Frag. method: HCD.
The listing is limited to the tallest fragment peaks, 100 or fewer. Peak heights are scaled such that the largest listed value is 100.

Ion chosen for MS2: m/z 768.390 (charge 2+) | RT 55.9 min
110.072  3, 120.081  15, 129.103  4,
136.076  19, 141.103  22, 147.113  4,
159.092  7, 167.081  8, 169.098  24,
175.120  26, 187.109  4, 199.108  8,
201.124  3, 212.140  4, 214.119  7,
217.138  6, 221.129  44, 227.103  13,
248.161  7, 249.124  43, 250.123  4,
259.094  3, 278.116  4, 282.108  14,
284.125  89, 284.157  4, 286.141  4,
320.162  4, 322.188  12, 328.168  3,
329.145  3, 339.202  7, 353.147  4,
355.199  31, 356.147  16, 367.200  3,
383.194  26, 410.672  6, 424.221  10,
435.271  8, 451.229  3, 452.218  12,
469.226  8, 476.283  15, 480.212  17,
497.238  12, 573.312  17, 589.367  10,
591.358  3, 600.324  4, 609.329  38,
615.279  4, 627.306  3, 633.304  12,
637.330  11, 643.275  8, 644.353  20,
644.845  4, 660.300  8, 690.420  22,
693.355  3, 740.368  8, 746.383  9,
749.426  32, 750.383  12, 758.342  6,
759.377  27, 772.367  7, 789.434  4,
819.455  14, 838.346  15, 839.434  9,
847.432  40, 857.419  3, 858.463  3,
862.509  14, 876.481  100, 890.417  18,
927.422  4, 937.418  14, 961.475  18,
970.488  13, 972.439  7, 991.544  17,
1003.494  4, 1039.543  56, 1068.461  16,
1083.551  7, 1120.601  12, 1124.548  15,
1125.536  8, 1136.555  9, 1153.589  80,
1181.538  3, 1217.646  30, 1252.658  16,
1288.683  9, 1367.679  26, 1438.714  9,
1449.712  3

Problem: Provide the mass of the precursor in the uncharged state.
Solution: It is 1534.765 Da, since (m/z − 1.00728) × 2 gives that value.

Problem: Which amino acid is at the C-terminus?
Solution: Arginine [R].

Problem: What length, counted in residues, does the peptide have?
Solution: A total of 14 residues.

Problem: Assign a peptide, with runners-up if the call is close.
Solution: PADVNYGETLSTLR, 99%

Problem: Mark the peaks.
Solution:
y1 175.120
y4 476.283
y5 589.367
y6 690.420
y7 819.455
y8 876.481
y9 1039.543
y10 1153.589
y11 1252.658
y12 1367.679
y13 1438.714
b2 169.098
b3 284.125
b4 383.194
b5 497.238
b6 660.300
y8-H2O 858.463
y10-NH3 1136.555
b5-NH3 480.212
b6-NH3 643.275
a2 141.103
a4 355.199
precursor-H2O 2+ 759.377
int. LS 201.124
int. VN 214.119
int. NY 278.116
int. ADV 286.141
int. DVN 329.145
imm. Y 136.076

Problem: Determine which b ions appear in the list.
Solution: b2, b3, b4, b5 and b6.